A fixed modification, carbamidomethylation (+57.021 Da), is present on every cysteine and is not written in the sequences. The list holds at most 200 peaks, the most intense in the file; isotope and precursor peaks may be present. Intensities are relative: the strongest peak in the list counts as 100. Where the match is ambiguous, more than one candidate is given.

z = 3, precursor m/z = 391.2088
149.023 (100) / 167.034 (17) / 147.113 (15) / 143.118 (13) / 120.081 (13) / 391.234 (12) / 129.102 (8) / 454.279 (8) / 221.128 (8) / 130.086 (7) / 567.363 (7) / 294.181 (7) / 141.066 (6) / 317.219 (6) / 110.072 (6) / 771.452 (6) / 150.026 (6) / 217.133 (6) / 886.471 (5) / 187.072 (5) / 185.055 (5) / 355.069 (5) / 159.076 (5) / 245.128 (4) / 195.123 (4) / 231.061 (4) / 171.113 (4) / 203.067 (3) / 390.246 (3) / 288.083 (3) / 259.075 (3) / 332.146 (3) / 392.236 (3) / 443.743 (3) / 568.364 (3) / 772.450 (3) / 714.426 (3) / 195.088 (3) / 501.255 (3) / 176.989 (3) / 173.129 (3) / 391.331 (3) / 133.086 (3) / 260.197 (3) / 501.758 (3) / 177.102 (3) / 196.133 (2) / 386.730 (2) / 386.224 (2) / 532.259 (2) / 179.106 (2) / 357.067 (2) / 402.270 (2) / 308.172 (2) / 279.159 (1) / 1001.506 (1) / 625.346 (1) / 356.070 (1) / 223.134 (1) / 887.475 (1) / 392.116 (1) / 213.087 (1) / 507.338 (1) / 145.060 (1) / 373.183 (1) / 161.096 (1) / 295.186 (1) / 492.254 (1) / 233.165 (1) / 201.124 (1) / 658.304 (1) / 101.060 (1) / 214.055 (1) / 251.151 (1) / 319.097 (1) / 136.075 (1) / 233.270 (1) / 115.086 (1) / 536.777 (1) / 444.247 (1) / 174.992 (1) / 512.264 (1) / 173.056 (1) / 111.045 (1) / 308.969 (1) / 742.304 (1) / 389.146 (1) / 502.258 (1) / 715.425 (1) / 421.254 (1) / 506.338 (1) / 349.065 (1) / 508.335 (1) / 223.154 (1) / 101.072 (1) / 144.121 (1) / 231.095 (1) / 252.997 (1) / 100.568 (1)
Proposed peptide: VADDGFLHGIK (99%)
Monoisotopic mass: 1170.6033 Da | Error: +1.1 ppm | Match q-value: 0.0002 | Precursor neutral mass: 1170.605 Da
Fragment ions: 110.07 immonium H, 120.08 immonium F, 129.10 y1-H2O, 130.09 y1-NH3, 143.12 a2, 144.12 a2 M+1, 147.11 y1, 171.11 b2, 260.20 y2, 288.08 int(DDG), 308.17 int(LHG), 317.22 y3, 421.25 int(LHGI), 443.74 y8 2+, 444.25 y8 2+ M+1, 454.28 y4, 492.25 y9-H2O 2+, 501.26 y9 2+, 501.76 y9 2+ M+1, 502.26 y9 2+ M+2, 536.78 y10 2+, 567.36 y5, 568.36 y5 M+1, 714.43 y6, 715.43 y6 M+1, 771.45 y7, 772.45 y7 M+1, 886.47 y8, 887.48 y8 M+1, 1001.51 y9

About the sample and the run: Proteins were digested with trypsin. Note that the data were acquired on Q Exactive HF with HCD fragmentation.